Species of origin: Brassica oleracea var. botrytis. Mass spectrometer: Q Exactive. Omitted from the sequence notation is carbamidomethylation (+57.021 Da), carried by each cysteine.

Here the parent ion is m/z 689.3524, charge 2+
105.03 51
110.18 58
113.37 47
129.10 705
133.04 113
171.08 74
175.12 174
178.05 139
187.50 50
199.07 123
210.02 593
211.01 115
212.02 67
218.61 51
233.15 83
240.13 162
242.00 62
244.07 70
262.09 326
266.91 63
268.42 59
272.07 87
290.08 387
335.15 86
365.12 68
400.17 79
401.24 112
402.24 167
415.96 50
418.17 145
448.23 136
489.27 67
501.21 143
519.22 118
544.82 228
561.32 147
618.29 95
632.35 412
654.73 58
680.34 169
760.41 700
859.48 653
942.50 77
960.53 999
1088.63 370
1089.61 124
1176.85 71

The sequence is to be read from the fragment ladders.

The precursor m/z of 689.3524 at charge 2+ translates to a neutral mass of 1376.690 Da.

The y series goes from the C-terminus, and its starting value is water plus a proton (19.018):
y1 175.12: +156.10 = R
y2 335.15: +160.03 = C(+57.02)
y3 448.23: +113.08 = L/I
y4 561.32: +113.09 = L/I
y5 632.35: +71.03 = A
y6 760.41: +128.06 = Q
y7 859.48: +99.07 = V
y8 960.53: +101.05 = T
y9 1088.63: +128.10 = K
The whole peptide (MH+) lies 289.07 above the last y ion, matching a gap that may be C(+57.02) + E (this step gives no order)

b series, N-terminal residue first, counted from a proton (1.007):
b2 290.08: +289.07 = a gap that may be C(+57.02) + E (this step gives no order)
b3 418.17: +128.09 = K
b4 519.22: +101.05 = T
b5 618.29: +99.07 = V

Partial sequence: [289.07]KTVQALLCR. Leu and Ile weigh the same, so both are written L.

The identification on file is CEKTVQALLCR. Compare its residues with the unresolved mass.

289.07 Da is C[Carbamidomethyl]E, whose residues add up to 289.073.
Peptide mass: 1376.690 Da (calculated).

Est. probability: 0.99
Fragment ions:
m/z 960.53: y8+
m/z 760.41: y6+
m/z 859.48: y7+
m/z 632.35: y5+
m/z 290.08: b2+
m/z 1088.63: y9+
m/z 262.09: a2+
m/z 544.82: y9++
m/z 175.12: y1+
m/z 680.34: p-H2O++
m/z 561.32: y4+
m/z 418.17: b3+
m/z 501.21: b4-H2O+
m/z 448.23: y3+
m/z 519.22: b4+
m/z 133.04: a1+
m/z 618.29: b5+
m/z 272.07: b2-H2O+
m/z 335.15: y2+
m/z 400.17: b3-H2O+